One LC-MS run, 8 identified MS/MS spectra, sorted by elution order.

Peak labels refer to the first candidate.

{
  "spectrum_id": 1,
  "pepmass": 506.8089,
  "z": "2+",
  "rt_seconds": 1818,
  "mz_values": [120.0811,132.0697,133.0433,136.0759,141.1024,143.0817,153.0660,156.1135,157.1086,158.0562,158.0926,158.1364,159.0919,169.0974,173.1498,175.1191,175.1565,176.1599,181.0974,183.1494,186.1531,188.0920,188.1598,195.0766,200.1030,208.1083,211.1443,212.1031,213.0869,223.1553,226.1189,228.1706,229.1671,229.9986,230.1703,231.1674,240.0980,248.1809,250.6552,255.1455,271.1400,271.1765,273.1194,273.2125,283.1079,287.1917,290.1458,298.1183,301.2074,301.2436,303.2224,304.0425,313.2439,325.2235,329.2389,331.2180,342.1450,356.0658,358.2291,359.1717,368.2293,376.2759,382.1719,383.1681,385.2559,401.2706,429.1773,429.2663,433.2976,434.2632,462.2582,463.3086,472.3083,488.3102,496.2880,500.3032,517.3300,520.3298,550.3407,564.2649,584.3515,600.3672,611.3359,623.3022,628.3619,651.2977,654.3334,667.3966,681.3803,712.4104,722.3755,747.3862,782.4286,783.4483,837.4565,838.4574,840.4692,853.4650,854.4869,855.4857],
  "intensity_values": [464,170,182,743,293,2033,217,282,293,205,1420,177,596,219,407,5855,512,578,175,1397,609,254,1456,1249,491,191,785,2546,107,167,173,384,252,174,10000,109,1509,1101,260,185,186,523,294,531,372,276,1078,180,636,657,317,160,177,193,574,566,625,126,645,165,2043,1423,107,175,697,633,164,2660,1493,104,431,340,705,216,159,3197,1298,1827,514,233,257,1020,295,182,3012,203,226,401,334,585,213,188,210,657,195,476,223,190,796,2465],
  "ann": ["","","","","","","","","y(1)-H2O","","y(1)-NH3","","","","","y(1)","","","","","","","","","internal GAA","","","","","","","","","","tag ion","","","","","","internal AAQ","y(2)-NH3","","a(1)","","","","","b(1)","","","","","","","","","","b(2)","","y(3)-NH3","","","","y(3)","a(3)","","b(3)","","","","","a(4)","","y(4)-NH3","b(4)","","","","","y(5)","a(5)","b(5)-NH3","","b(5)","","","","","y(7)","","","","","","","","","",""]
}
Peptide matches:
1) (tmt)-AGAAQPLR, probability 95%
Precursor mass error: +0.4 ppm
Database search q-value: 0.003
Neutral mass: 1011.603 Da
Residues whose order the peaks leave open: P6-L7

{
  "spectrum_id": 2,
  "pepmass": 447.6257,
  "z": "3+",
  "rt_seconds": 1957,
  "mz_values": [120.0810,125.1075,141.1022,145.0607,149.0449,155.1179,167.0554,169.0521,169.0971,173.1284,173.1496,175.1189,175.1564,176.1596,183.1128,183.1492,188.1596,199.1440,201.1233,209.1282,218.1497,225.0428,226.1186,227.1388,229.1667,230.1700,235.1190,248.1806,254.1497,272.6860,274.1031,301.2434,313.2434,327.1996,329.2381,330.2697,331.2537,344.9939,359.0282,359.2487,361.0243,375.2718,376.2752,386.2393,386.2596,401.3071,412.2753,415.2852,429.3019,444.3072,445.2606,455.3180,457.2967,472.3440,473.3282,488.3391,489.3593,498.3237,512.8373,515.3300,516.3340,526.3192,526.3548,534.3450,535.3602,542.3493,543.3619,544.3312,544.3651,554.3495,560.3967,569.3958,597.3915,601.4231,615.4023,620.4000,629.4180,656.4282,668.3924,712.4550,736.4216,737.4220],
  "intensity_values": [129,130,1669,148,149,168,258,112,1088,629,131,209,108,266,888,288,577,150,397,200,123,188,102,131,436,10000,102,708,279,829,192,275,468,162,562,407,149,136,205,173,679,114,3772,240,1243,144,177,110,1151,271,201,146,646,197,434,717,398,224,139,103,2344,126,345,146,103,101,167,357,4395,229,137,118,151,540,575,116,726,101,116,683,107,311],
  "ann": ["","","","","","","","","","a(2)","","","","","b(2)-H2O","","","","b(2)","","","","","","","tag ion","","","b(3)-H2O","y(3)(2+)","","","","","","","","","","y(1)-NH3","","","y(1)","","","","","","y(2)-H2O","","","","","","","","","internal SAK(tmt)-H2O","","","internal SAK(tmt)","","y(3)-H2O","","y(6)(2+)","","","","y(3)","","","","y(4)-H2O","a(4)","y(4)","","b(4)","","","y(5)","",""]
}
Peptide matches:
1) LSAK(tmt)PAPAK(tmt), probability 99%
Precursor mass error: -3.0 ppm
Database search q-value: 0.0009
Neutral mass: 1339.855 Da
Residues whose order the peaks leave open: L1-S2, P7-A8

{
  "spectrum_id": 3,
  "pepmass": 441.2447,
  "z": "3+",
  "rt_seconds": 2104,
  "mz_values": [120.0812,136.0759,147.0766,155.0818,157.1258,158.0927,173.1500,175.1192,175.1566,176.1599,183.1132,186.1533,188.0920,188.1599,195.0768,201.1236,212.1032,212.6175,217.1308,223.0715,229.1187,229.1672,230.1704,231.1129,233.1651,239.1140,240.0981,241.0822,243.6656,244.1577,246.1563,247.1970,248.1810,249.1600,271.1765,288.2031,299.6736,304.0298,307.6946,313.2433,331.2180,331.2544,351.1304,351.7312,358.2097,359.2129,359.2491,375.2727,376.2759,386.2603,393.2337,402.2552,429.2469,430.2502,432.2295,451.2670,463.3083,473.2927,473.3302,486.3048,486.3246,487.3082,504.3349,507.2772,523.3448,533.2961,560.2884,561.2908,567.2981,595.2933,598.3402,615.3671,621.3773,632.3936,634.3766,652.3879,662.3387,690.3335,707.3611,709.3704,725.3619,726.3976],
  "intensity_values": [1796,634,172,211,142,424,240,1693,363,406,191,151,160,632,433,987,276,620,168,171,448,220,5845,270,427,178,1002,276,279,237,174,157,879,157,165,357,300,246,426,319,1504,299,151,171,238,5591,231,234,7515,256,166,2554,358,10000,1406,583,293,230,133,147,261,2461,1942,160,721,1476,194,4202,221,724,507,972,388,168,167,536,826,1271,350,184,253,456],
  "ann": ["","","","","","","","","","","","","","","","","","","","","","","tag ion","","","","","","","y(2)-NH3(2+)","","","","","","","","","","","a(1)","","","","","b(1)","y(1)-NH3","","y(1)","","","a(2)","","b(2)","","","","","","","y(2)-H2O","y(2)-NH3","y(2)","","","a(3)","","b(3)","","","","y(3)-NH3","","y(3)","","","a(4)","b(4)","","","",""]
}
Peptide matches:
1) (tmt)-EAMEQQK(tmt), probability 99%
Precursor mass error: +0.7 ppm
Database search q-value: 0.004
Neutral mass: 1320.712 Da
Residues whose order the peaks leave open: none

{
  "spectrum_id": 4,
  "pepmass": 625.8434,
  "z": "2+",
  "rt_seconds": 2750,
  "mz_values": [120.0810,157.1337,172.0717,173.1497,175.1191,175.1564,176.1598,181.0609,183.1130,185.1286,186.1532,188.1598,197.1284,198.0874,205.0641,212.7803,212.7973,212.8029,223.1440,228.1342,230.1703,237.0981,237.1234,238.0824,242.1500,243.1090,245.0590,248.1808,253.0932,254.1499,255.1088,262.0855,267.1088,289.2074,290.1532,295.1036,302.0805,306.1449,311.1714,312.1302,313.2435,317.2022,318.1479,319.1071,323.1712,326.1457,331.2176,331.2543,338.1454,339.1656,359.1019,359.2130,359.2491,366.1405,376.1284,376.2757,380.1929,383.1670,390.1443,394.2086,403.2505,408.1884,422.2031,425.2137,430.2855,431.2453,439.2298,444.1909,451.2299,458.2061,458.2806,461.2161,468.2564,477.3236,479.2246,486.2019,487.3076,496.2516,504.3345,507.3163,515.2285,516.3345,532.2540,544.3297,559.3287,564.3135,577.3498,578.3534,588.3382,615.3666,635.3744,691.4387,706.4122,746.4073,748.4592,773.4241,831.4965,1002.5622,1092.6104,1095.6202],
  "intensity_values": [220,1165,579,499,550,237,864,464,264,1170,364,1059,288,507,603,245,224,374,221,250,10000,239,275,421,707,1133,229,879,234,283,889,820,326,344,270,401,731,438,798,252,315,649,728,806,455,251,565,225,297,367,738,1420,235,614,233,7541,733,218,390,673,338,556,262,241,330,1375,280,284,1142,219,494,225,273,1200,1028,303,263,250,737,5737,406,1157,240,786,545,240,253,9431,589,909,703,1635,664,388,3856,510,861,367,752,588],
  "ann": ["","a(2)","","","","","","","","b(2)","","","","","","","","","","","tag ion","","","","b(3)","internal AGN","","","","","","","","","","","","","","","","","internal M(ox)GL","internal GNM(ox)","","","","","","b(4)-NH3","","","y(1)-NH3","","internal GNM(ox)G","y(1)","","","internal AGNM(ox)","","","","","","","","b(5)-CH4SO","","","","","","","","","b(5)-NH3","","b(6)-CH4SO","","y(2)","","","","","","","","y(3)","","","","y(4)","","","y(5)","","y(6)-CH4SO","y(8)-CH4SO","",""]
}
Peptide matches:
1) IAGNM(ox)GLAMK(tmt), probability 99%
Precursor mass error: -0.2 ppm
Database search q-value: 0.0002
Neutral mass: 1249.672 Da
Residues whose order the peaks leave open: I1-A2, N4-M5

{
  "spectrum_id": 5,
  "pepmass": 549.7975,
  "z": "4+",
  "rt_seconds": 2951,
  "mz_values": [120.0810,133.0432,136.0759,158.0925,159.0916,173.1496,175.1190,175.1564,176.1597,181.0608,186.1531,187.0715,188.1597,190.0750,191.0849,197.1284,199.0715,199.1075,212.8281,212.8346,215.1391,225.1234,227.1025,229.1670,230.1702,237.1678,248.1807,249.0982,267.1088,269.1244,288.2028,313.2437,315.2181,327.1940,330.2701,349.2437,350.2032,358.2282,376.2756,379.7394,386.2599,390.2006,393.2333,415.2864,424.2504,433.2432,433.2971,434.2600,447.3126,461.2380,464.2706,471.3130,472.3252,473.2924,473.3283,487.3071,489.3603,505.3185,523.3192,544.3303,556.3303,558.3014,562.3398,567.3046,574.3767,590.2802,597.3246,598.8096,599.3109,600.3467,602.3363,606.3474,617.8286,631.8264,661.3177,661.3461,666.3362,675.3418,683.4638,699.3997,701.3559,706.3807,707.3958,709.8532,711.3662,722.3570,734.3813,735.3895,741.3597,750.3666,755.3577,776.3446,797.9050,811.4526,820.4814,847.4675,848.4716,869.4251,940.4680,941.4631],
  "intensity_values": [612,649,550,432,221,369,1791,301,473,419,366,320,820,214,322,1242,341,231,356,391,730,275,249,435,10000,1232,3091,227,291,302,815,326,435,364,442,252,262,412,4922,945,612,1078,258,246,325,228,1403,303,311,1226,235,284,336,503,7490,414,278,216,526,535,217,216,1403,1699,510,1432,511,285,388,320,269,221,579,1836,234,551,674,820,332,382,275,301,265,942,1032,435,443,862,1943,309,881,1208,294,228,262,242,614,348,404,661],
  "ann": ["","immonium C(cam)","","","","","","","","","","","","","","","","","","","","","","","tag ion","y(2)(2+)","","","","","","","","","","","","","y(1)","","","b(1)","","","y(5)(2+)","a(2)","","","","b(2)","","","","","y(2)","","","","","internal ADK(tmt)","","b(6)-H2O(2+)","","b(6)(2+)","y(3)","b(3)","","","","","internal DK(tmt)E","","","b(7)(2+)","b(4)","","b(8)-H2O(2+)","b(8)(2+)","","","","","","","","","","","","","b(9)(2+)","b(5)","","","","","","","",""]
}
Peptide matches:
1) (tmt)-C(cam)AEADK(tmt)ESC(cam)LTPK(tmt), probability 99%
Precursor mass error: +3.4 ppm
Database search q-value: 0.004
Neutral mass: 2195.161 Da
Residues whose order the peaks leave open: none

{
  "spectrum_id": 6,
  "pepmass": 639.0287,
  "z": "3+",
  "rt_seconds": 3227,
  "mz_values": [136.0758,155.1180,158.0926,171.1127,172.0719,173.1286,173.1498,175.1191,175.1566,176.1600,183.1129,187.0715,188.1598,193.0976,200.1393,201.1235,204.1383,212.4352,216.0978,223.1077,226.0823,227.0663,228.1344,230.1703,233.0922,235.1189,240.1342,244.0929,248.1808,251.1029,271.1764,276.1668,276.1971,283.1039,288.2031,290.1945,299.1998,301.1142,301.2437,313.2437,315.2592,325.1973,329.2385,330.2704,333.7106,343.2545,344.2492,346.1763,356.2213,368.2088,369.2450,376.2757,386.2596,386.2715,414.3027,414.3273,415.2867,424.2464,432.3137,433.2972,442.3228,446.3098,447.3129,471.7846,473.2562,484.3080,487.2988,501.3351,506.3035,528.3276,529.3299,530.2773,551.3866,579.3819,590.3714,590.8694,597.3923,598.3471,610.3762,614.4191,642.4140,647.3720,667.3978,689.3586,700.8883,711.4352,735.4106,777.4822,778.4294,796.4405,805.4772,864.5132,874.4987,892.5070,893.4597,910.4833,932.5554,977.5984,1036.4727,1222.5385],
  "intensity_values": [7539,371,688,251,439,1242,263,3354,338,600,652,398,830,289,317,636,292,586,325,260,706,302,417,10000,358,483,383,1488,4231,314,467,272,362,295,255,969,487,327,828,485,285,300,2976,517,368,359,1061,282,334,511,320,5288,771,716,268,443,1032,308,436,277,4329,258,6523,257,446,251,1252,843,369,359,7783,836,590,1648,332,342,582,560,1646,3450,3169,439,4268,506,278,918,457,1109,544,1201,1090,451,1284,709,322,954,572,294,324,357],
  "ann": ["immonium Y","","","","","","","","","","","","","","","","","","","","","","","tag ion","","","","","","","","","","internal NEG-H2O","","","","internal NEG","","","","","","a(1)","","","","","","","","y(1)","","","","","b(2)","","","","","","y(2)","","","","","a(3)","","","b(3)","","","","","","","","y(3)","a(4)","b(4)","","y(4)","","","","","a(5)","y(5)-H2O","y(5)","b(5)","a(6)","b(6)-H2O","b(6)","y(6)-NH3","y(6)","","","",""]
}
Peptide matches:
1) K(tmt)GNIYSLNEGYAK(tmt), probability 98%
Precursor mass error: +1.4 ppm
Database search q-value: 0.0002
Neutral mass: 1914.064 Da
Residues whose order the peaks leave open: K1-G2

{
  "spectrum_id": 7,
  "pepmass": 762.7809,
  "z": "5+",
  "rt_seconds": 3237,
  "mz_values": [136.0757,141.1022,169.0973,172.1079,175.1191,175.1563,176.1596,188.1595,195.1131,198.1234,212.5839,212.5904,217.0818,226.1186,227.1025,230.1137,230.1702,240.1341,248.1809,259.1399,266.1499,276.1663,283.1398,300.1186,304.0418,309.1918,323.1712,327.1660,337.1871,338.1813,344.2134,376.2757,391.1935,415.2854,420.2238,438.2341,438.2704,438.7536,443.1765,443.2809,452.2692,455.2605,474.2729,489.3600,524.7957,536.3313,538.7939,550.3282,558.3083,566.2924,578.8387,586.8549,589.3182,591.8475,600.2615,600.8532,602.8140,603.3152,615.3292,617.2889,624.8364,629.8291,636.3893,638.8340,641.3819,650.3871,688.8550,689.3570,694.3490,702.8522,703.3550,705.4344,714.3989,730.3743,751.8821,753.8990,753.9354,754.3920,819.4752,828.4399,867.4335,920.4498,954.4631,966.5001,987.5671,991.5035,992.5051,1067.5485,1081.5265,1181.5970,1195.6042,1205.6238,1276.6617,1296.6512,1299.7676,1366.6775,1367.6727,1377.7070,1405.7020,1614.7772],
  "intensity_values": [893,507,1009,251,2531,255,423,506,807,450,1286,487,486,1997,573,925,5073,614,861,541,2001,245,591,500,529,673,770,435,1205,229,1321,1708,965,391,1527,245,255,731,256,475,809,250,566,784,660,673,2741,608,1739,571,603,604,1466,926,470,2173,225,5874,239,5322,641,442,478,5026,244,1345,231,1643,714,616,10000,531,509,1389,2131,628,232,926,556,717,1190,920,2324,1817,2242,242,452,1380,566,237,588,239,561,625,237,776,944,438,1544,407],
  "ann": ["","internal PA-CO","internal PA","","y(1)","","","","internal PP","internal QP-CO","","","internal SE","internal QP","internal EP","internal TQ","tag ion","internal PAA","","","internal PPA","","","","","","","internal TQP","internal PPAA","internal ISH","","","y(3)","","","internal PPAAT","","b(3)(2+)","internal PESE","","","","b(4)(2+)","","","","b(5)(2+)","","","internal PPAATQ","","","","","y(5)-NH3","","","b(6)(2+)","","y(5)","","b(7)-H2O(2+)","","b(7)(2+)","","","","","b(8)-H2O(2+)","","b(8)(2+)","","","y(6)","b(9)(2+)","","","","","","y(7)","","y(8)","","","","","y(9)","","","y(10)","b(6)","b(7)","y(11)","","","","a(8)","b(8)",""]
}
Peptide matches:
1) (tmt)-K(tmt)C(cam)EAEEAEPPAATQPQTSETQISHLPESER picked at isotope +1, probability 95%
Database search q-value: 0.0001
Neutral mass: 3808.868 Da (M+1 peak)
Residues whose order the peaks leave open: K1-E3, P10-E19, P26-E27, S28-E29

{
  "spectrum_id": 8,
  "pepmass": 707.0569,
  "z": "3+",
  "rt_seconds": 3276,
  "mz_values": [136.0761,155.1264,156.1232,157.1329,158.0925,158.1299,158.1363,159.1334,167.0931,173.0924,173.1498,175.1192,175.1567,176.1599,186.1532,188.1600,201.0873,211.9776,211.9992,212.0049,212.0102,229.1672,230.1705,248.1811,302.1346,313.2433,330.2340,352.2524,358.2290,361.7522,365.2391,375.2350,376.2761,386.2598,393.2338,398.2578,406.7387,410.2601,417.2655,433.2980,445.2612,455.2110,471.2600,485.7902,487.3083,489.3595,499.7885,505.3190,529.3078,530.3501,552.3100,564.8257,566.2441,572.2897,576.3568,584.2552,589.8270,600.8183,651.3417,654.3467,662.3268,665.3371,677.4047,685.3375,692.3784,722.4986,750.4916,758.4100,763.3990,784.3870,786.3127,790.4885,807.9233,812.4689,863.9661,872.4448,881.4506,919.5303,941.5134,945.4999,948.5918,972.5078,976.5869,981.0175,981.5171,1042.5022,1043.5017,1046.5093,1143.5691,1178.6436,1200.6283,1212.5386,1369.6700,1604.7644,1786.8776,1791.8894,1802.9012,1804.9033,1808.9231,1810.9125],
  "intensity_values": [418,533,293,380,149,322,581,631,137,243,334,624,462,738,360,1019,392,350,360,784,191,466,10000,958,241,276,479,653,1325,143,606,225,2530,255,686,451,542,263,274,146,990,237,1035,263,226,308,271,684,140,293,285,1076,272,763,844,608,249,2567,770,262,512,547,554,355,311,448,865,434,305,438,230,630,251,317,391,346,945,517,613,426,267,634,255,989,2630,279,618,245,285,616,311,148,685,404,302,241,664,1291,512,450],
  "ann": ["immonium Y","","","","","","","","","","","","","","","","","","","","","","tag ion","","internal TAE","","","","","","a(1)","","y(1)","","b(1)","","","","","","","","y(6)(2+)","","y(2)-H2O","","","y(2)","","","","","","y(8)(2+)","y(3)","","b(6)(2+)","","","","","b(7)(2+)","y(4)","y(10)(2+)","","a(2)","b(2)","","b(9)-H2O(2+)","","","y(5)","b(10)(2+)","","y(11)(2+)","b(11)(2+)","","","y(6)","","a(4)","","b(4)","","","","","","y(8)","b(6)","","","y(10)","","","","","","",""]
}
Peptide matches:
1) (tmt)-YK(tmt)PESDELTAEK(tmt) with a sodium ion in place of a proton (+21.982 Da) (unlocalised), probability 90%
Neutral mass: 2118.149 Da

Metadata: Biological source: Mus musculus. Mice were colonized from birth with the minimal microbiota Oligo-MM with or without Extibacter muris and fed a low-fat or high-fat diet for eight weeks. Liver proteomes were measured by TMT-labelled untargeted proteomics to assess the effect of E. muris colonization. Recorded for this sample: material: liver. The sample was digested using trypsin. What were the spectra measured on? Q Exactive HF.